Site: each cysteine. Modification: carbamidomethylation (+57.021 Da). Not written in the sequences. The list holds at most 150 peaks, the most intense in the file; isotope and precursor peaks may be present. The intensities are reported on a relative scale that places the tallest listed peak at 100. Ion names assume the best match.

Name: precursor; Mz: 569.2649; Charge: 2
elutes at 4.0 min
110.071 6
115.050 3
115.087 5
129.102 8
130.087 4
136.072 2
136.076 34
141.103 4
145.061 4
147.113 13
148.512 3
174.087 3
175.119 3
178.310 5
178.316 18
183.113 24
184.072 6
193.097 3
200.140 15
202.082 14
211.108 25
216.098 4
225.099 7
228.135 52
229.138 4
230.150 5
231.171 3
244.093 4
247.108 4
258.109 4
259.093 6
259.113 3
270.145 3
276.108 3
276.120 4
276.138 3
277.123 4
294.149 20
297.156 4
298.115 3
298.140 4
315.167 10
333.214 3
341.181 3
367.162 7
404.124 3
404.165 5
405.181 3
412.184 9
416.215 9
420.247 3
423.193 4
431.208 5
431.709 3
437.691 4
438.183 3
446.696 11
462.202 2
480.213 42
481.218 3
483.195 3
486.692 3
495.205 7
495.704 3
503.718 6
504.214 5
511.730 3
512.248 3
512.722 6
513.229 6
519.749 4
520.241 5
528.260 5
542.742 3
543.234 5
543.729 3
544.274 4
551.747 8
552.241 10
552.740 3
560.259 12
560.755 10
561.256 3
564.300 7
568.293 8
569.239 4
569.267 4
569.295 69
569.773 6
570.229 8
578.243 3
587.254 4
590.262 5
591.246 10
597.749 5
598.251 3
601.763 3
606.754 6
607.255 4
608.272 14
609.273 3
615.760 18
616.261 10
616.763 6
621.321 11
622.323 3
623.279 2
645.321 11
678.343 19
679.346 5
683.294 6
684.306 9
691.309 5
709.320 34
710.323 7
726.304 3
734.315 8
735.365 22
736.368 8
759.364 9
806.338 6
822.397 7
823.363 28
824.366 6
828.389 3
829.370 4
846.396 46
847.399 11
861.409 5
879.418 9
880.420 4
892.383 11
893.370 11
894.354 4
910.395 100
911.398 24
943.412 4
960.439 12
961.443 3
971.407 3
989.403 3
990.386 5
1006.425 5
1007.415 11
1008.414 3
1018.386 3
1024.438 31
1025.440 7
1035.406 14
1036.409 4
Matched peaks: 147.113: y_1; 294.149: y_2; 423.193: y_3; 480.213: y_4; 608.272: y_5; 709.320: y_6; 823.363: y_7; 412.184: y_7²⁺; 910.395: y_8; 1024.438: y_9; 512.722: y_9²⁺; 228.135: b_2; 315.167: b_3; 129.102: y_1-H2O; 130.087: y_1-NH3; 230.150: y_2-CH4SO; 276.138: y_2-H2O; 405.181: y_3-H2O; 416.215: y_4-CH4SO; 462.202: y_4-H2O; 544.274: y_5-CH4SO; 590.262: y_5-H2O; 591.246: y_5-NH3; 645.321: y_6-CH4SO; 691.309: y_6-H2O; 759.364: y_7-CH4SO; 806.338: y_7-NH3; 846.396: y_8-CH4SO; 892.383: y_8-H2O; 893.370: y_8-NH3; 446.696: y_8-H2O²⁺; 960.439: y_9-CH4SO; 1006.425: y_9-H2O; 1007.415: y_9-NH3; 503.718: y_9-H2O²⁺; 211.108: b_2-NH3; 297.156: b_3-H2O; 298.140: b_3-NH3; 512.248: b_5-H2O; 513.229: b_5-NH3; 200.140: a_2; 560.259: parent-H2O²⁺; 569.267: parent²⁺; 174.087: internal NS-CO; 184.072: internal NS-H2O; 202.082: internal NS; 216.098: internal NT; 229.138: b_2 13C; 481.218: y_4 13C; 609.273: y_5 13C; 710.323: y_6 13C; 824.366: y_7 13C; 847.399: y_8-CH4SO 13C; 911.398: y_8 13C; 961.443: y_9-CH4SO 13C; 1008.414: y_9-NH3 13C; 1025.440: y_9 13C
Peptide: LNSNTQGEM[Oxidation]K (very high)
Mods: oxidation on M9; Precursor mass error: +1.8 ppm; Matched intensity: 54%; Bonds covered: 9 of 9; Protein match: Urokinase-type plasminogen activator (PLAU, P00749); Location: 244-253; Observed mass: 1136.515 Da; Order not shown by the fragments: none

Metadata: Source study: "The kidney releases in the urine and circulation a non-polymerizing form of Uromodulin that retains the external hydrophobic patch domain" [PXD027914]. This sample is of Homo sapiens origin. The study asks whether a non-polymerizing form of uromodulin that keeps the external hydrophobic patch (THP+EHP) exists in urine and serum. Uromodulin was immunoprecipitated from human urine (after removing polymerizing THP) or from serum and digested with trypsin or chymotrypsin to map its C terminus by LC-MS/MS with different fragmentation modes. Recorded for this sample: method: Orbitrap Fusion Lumos, trypsin digest, EThcD. Enzyme: trypsin. Precursor fragmentation: HCD.